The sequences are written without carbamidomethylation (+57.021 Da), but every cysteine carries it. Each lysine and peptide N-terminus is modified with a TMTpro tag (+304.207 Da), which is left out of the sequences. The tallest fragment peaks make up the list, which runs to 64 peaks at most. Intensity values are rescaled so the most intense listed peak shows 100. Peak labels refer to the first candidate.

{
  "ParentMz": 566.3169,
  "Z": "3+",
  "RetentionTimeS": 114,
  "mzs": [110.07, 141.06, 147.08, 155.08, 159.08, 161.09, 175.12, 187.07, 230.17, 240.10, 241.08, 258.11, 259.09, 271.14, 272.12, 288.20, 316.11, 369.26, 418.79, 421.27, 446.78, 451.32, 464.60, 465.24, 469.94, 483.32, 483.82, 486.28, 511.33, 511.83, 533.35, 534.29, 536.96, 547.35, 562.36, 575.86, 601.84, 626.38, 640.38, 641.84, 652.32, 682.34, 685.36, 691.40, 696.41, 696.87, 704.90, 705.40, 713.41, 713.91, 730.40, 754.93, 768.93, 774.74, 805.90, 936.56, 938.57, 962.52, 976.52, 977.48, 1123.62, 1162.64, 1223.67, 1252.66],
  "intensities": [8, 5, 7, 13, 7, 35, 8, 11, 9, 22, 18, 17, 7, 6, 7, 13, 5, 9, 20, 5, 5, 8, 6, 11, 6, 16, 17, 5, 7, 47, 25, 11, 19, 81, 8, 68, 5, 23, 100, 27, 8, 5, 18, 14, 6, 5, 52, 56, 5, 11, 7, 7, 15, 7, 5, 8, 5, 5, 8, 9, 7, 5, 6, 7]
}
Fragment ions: b7++ = 640.38, b5++ = 547.35, b6++ = 575.86, b8++ iso1 = 705.40, b8++ = 704.90, b4++ = 511.83, y2+ = 161.09, int(EQ-H2O) = 240.10, b2++ = 418.79, int(EE-H2O) = 241.08, int(EQ) = 258.11, b3++ iso1 = 483.82, b3++ = 483.32, b9++ = 768.93, int(EG) = 187.07, b1++ = 369.26, int(EE) = 259.09, y3-NH3+ = 272.12, int(EG-CO) = 159.08, y3-H2O+ = 271.14, int(GEE) = 316.11
Possible peptides: {"KVEGAGEEQAA": "confident, 99%"}
Modifications: only the fixed ones
Elemental formula: C60[13C]14H123N15[15N]4O25
Bond coverage: 9 of 10
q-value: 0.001
Organism: Homo sapiens
Measured neutral mass: 1695.929 Da
Residues the ladder does not order: none

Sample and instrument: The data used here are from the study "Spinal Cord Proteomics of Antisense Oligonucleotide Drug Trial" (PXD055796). The origin of the sample is Homo sapiens. Conditions of this sample: run type: fraction series; material: spinal cord tissue; extract: high-pH reversed-phase peptide fraction; fraction: 58. Enzyme: trypsin. The instrument in this experiment was Orbitrap Astral; ions were fragmented by HCD.